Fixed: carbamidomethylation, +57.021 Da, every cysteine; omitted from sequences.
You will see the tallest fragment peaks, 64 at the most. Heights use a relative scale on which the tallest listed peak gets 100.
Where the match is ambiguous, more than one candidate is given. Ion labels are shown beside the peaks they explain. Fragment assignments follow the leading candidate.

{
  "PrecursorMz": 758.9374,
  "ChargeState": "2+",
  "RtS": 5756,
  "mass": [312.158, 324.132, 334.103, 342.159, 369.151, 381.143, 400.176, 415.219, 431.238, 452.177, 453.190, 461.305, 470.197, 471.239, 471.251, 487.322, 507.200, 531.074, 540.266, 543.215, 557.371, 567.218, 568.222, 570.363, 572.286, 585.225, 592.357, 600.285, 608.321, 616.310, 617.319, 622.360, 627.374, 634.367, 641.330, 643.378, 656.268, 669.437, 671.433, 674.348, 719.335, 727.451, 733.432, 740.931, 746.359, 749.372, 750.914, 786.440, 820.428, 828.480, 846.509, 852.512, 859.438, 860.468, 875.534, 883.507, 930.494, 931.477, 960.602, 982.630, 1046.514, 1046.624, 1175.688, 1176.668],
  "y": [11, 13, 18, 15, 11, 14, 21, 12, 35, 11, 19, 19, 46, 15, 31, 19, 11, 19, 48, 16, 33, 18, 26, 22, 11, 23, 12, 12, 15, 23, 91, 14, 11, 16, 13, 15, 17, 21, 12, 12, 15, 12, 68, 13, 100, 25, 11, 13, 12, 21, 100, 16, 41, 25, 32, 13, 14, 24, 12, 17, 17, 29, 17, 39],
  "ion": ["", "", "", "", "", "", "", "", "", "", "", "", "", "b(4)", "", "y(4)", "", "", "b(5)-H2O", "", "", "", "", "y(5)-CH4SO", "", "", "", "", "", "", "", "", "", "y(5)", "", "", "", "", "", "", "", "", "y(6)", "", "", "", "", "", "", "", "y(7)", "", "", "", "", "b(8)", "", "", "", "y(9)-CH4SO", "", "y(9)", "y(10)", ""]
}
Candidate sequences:
1. VELESLLVM[Oxidation]NIIK [99%]
Error: +1.3 ppm | Share of listed intensity explained: 24% | Cleavages seen: 6 of 12 | Source protein: Eukaryotic translation initiation factor 3 subunit H (eif3h, Q9UT48) | Protein's organism: Schizosaccharomyces pombe | Measured neutral mass: 1515.860 Da | Residues the ladder does not order: V1-L3, S5-L6, N10-K13

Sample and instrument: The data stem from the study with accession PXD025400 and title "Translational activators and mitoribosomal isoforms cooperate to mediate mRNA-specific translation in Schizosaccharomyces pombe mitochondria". Sample species: Schizosaccharomyces pombe 927. Sample details: material: mitochondria; extract: anti-cMyc immunoprecipitate. enzyme=trypsin. Analysis was carried out on timsTOF Pro.